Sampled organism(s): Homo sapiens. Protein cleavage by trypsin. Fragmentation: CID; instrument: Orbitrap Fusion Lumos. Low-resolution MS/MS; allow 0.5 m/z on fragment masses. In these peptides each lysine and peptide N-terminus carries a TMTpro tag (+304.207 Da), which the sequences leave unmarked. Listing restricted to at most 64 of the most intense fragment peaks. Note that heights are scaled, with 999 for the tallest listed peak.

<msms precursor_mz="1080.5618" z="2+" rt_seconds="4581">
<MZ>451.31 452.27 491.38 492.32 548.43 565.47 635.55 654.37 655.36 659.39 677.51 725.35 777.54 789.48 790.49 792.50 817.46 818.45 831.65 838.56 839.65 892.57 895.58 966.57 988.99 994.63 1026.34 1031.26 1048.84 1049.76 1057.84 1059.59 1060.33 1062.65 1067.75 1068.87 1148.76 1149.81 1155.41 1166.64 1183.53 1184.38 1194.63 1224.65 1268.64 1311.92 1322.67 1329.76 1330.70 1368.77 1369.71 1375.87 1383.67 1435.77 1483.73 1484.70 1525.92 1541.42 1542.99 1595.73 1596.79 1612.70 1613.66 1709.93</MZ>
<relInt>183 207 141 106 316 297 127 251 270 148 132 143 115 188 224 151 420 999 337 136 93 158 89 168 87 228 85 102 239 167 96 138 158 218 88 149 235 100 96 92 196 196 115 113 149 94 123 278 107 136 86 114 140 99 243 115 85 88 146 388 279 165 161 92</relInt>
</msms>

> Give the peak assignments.
mz,ion
451.31,y1
452.27,b1
548.43,y2
565.47,b2
659.39,y3-H2O
677.51,y3
777.54,b4
792.50,y4
892.57,b5
1268.64,y8
1368.77,b9
1369.71,b9 iso1
1383.67,y9
1483.73,b10
1484.70,b10 iso1
1595.73,y11
1596.79,y11 iso1
1612.70,b11
1613.66,b11 iso1
1709.93,b12

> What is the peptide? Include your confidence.
FIPDDITFDDEPK
Certainty: 90%

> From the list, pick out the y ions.
y1, y2, y3, y4, y8, y9 and y11.

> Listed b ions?
b1, b2, b4, b5, b9, b10, b11 and b12.

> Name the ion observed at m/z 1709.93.
Identity of m/z 1709.93: b12 - the first 12 residues (FIPDDITFDDEP), charge 1+.

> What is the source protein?
ESF1 homolog (ESF1, Q9H501), residues 469 to 481.